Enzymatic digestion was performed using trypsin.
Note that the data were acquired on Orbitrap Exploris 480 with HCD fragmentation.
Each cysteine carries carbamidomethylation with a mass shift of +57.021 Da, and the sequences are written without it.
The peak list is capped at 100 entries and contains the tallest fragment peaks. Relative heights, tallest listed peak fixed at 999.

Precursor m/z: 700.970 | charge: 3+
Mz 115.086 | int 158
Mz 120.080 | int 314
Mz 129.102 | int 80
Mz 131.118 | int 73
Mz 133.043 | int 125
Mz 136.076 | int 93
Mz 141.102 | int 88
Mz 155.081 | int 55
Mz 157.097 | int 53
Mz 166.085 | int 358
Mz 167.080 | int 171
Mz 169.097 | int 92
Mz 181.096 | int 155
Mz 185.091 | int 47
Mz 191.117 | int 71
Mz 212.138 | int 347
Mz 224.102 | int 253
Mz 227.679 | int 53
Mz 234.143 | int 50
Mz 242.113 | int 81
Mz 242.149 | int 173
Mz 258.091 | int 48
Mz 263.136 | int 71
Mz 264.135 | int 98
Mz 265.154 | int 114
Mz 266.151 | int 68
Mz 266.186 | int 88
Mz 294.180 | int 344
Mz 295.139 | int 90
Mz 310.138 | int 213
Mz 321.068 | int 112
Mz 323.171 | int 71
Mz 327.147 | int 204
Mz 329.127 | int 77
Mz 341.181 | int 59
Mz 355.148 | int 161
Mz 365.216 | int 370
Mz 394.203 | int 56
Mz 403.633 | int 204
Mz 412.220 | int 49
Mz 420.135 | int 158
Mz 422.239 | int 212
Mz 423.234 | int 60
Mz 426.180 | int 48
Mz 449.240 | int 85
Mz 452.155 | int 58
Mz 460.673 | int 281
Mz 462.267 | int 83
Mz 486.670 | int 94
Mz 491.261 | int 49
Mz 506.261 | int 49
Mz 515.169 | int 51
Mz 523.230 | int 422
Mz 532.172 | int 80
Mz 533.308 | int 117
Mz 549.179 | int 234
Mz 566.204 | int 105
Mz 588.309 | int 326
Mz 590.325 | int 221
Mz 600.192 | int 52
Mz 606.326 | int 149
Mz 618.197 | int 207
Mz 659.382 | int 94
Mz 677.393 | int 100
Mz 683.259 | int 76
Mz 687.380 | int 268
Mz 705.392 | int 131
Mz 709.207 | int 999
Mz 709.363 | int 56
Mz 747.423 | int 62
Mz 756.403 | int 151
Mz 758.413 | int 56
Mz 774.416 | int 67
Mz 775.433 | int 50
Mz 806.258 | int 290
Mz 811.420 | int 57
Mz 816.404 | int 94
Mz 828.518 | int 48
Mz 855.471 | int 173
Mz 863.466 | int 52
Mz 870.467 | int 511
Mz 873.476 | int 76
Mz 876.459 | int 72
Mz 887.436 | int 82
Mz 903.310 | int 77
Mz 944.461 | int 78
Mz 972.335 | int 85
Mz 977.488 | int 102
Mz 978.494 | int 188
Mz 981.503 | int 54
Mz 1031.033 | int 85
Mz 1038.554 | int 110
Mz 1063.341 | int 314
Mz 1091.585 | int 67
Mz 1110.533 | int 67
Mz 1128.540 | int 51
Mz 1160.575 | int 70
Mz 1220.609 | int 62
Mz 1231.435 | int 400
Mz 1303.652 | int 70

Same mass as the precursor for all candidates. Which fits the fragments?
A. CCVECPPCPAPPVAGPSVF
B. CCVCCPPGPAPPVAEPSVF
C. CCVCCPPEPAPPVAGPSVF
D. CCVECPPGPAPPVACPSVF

Candidate A.

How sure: very high, 99%
Fragment matches:
* 166.085 = y1 +F
* 265.154 = y2 +V
* 449.240 = y4 +PS
* 506.261 = y5 +G
* 870.467 = y9
* 1038.554 = y11 +PA
* 321.068 = b2 +CC
* 420.135 = b3 +V
* 549.179 = b4 +E
* 709.207 = b5 +C
* 806.258 = b6 +P
* 903.310 = b7 +P
* 1063.341 = b8 +C
* 1231.435 = b10 +PA
* 133.043 = a1
* 224.102 = int(GPS-H2O)
* 242.113 = int(GPS)
* 266.151 = int(PAP)
* 294.180 = int(PPV)
* 329.127 = int(CPA)
* 341.181 = int(GPSV)
* 365.216 = int(APPV)
* 422.239 = int(PPVAG)
* 426.180 = int(PCPA)
* 462.267 = int(PAPPV)
* 515.169 = int(CPPC)
* 523.230 = int(PPCPA)
* 533.308 = int(PAPPVA)
* 120.080 = imm F